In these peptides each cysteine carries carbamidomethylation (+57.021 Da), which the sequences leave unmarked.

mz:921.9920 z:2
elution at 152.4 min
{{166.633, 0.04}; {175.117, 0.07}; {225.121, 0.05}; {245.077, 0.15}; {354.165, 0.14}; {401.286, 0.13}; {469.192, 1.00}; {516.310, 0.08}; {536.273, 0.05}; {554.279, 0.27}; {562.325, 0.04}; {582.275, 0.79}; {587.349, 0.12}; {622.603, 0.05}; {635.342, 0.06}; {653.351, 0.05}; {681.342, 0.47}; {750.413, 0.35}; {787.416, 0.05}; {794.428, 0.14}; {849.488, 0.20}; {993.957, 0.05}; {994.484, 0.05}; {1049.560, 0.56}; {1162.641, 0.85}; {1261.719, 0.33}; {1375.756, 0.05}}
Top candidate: (-17.03)-QLEDLVIEAVYADILR (secure)
Modifications: cyclisation to pyroglutamate on the N-terminus; Formula: C84H135N19O27; Monoisotopic mass: 1841.9775 Da; Explained intensity: 93%; Backbone bonds with an ion: 12 of 15; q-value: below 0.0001; From protein: COP9 signalosome complex subunit 7a (Cops7a, G3GUN6); Position in protein: 127-142; Order taken from the database: Q1-L2, E8-A9
Annotation: 175.117 (y1), 401.286 (y3), 516.310 (y4), 587.349 (y5), 750.413 (y6), 849.488 (y7), 1049.560 (y9), 1162.641 (y10), 1261.719 (y11), 225.121 (b2), 354.165 (b3), 469.192 (b4), 582.275 (b5), 681.342 (b6), 794.428 (b7), 554.279 (a5), 653.351 (a6), 245.077 (internal ED)

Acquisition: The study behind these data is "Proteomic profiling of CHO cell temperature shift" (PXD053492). Organism: Cricetulus griseus. The sample: strain: CHO-K1 (monoclonal antibody producing); material: cells; medium: SFM-II; treatment: temperature shift to 31 °C. The digestion used trypsin. Acquisition details: instrument Orbitrap Eclipse, fragmentation HCD.